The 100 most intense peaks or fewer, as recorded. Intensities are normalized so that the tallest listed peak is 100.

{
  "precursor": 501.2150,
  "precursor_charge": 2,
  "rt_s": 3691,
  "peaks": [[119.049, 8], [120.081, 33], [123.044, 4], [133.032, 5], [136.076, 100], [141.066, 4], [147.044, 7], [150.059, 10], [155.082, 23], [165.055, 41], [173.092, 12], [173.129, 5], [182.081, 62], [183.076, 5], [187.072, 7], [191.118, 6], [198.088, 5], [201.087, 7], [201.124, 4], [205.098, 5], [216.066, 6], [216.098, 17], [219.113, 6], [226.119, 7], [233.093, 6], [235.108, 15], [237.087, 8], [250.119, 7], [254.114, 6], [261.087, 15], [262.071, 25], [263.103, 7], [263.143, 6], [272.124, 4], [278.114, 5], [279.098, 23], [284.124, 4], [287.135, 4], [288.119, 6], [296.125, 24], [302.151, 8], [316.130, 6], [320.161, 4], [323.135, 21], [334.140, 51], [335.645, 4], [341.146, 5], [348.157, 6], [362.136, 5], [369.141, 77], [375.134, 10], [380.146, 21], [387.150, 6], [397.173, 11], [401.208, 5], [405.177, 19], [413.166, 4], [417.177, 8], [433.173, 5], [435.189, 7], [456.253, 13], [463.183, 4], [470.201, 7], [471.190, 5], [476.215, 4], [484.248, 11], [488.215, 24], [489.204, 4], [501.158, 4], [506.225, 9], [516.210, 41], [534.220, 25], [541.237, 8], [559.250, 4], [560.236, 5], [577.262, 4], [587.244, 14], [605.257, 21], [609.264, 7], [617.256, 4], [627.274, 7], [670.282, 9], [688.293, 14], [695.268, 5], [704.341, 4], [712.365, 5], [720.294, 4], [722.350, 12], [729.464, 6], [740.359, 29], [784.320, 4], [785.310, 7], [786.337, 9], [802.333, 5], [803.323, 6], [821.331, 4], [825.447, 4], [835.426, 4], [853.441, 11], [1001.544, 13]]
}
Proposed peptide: EAADFATNY (confidence 0.99)
Modifications: none
Monoisotopic mass: 1000.4138 Da
Share of listed intensity explained: 57%
Backbone bonds with an ion: 7 of 8
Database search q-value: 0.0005
Taxon: Homo sapiens
Observed mass: 1000.415 Da
Explained peaks: immonium F 120.081 | immonium Y 136.076 | a2 173.092 | y1 182.081 | b2-H2O 183.076 | AD internal 187.072 | FA-CO internal 191.118 | TN-H2O internal 198.088 | b2 201.087 | TN internal 216.098 | FA internal 219.113 | DF-CO internal 235.108 | b3-H2O 254.114 | DF internal 263.103 | b3 272.124 | y2-H2O 278.114 | y2-NH3 279.098 | ATN internal 287.135 | y2 296.125 | FAT-H2O internal 302.151 | FAT internal 320.161 | ADF internal 334.140 | b4-H2O 369.141 | y3-NH3 380.146 | b4 387.150 | y3 397.173 | AADF internal 405.177 | DFAT internal 435.189 | a5 506.225 | b5-H2O 516.210 | b5 534.220 | a6 577.262 | b6-H2O 587.244 | b6 605.257 | b7-H2O 688.293 | y7-NH3 784.320 | b8-H2O 802.333 | b8-NH3 803.323

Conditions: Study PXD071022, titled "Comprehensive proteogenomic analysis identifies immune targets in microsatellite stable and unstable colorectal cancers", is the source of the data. Organism of origin: Homo sapiens. Sample details: material: primary tumor tissue (colon); clinical group: colorectal adenocarcinoma; extract: HLA class I peptides (W6/32 immunoprecipitation). Digestion: none; peptides measured without protease treatment. The mass spectrometer was Orbitrap Ascend.